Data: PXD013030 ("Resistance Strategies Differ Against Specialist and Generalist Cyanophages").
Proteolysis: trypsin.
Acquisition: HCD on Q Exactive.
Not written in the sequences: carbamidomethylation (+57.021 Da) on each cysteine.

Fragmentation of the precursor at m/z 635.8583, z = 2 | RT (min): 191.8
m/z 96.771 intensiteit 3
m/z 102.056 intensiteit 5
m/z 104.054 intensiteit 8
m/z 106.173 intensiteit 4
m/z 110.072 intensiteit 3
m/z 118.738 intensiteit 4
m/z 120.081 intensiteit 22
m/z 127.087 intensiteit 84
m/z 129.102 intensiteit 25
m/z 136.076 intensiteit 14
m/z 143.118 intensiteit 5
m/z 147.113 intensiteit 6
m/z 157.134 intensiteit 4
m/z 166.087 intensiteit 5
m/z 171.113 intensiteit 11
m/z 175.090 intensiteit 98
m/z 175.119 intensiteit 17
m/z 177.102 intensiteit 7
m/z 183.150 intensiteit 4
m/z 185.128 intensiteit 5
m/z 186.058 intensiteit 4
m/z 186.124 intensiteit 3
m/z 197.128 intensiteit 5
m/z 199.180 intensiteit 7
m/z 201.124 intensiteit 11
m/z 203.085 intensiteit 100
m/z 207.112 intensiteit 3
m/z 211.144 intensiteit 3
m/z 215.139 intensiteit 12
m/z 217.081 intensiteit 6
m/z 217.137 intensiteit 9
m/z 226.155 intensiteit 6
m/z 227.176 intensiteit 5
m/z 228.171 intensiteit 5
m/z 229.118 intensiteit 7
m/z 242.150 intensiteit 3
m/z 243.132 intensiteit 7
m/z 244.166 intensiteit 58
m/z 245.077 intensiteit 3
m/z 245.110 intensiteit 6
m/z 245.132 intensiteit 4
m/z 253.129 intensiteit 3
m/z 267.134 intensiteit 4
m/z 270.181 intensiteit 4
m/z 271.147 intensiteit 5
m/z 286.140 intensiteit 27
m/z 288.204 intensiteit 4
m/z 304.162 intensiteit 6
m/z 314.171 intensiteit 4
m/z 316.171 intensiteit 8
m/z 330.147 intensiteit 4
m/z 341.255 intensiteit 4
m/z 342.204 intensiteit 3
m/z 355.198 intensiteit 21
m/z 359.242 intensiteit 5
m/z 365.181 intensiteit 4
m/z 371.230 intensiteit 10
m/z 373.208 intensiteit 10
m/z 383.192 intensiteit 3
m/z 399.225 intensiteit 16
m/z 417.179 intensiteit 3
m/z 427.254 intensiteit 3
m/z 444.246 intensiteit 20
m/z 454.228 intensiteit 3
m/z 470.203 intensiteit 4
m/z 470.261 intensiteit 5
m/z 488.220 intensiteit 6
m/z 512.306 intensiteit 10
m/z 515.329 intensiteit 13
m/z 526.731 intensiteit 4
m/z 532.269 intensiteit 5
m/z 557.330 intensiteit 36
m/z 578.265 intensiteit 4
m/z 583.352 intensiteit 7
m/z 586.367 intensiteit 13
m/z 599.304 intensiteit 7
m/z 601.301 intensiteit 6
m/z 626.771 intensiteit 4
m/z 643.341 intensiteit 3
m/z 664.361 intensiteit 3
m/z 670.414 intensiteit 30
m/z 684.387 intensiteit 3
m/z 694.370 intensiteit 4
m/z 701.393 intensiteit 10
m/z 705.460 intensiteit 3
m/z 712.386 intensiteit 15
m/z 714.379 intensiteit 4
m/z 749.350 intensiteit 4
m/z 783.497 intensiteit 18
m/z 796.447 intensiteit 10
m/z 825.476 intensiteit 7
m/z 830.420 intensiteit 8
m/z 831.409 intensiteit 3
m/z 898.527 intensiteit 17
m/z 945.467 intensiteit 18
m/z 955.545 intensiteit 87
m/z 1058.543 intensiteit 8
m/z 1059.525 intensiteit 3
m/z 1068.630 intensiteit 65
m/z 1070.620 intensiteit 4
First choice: AMLGDLIIAEPK
Confidence in the match: 35%
Could also be: AMLGDLILAEPK (30%); AMLGDIIIAEPK (30%)
Mass alone cannot separate the I and L versions.
Peaks accounted for (first sequence):
ion	m/z
b2	203.09
a2	175.09
y9	955.55
y10	1068.63
y2	244.17
y5	557.33
y6	670.41
int LGD	286.14
y1-H2O	129.10
y3-H2O	355.20
y4	444.25
y7	783.50
y8	898.53
int LGDL	399.23
int DL-CO	201.12
int LG	171.11
y3	373.21
int ML-CO	217.14
M immonium	104.05
b3	316.17
int DL	229.12
int LI-CO	199.18
y2-H2O	226.16
y1	147.11
b5	488.22
b6	601.30
int LG-CO	143.12
E immonium	102.06
int LI	227.18
int IA	185.13
int IA-CO	157.13
int ML	245.13
b7	714.38
int IAE	314.17
b5-H2O	470.20
int IIAE	427.25
int MLGD	417.18
int DLI	342.20